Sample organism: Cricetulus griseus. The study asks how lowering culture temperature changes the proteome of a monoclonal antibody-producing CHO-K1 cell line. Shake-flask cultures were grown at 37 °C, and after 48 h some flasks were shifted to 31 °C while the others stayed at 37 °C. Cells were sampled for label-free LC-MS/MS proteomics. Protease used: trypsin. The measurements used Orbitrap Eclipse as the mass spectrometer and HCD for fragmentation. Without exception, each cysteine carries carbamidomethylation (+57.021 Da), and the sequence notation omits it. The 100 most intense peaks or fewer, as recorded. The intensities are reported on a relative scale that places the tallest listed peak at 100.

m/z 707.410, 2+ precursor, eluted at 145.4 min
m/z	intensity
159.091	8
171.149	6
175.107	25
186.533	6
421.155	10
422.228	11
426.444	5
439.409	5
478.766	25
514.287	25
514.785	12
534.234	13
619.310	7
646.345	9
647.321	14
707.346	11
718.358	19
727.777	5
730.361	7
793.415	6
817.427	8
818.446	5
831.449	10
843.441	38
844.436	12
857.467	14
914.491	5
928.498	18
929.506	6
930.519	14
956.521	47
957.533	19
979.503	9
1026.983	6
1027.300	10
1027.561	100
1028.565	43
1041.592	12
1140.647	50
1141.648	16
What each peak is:
m/z 175.107: y2
m/z 730.361: b6
m/z 843.441: b7
m/z 956.521: b8
m/z 1027.561: b9
m/z 1140.647: b10
m/z 421.155: internal PCY
m/z 534.234: internal IPCY
m/z 647.321: internal PCYLI
m/z 718.358: internal PCYLIA
m/z 1028.565: b9 M+1
m/z 1141.648: b10 M+1
Shortlist: {"VPIPCYLIALVVG": "98%"}
Formula: C68H112N14O16S
Bonds covered: 6 of 12
Observed mass: 1412.805 Da
Specificity: one end was not made by the enzyme
Order taken from the database: V1-Y6, V12-G13